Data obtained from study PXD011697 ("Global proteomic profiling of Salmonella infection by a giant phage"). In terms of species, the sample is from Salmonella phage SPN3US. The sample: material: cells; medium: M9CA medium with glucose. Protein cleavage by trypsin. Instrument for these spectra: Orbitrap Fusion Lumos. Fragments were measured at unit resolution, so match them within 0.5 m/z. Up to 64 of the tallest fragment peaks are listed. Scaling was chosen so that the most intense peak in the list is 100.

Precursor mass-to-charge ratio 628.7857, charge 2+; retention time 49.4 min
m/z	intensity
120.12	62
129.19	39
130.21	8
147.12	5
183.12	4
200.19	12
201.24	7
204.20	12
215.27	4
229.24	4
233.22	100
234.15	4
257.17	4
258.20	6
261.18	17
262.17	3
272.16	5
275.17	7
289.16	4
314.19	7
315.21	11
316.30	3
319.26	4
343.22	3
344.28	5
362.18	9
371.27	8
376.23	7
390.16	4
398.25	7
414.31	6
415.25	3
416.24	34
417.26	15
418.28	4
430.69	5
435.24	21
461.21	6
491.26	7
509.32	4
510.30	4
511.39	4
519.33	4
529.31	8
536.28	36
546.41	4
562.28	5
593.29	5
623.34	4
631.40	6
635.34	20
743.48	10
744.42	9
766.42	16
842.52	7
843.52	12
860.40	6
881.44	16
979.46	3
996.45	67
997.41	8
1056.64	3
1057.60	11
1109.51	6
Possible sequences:
  FIDDMVTC[+57.0215]QK: 99%
Modifications: carbamidomethylation on C8
Molecular formula: C53H85N13O18S2
Theoretical neutral mass: 1255.5577 Da
Mass error: -0.7 ppm
Bonds covered: 9 of 9
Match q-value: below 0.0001
Precursor neutral mass: 1255.557 Da
Residues whose order the peaks leave open: none
Explained peaks:
120.12	62	n/a
129.19	39	y1-H2O
130.21	8	n/a
147.12	5	y1
183.12	4	n/a
200.19	12	n/a
201.24	7	n/a
204.20	12	n/a
215.27	4	n/a
229.24	4	n/a
233.22	100	a2
234.15	4	n/a
257.17	4	y2-H2O
258.20	6	y2-NH3
261.18	17	b2
262.17	3	n/a
272.16	5	n/a
275.17	7	y2
289.16	4	n/a
314.19	7	n/a
315.21	11	n/a
316.30	3	n/a
319.26	4	n/a
343.22	3	n/a
344.28	5	n/a
362.18	9	n/a
371.27	8	n/a
376.23	7	b3
390.16	4	n/a
398.25	7	n/a
414.31	6	n/a
415.25	3	n/a
416.24	34	n/a
417.26	15	n/a
418.28	4	n/a
430.69	5	n/a
435.24	21	y3
461.21	6	n/a
491.26	7	b4
509.32	4	n/a
510.30	4	n/a
511.39	4	n/a
519.33	4	y4-NH3
529.31	8	n/a
536.28	36	y4
546.41	4	n/a
562.28	5	n/a
593.29	5	n/a
623.34	4	n/a
631.40	6	n/a
635.34	20	y5
743.48	10	n/a
744.42	9	n/a
766.42	16	y6
842.52	7	n/a
843.52	12	n/a
860.40	6	n/a
881.44	16	y7
979.46	3	y8-NH3
996.45	67	y8
997.41	8	y8 iso1
1056.64	3	n/a
1057.60	11	n/a
1109.51	6	y9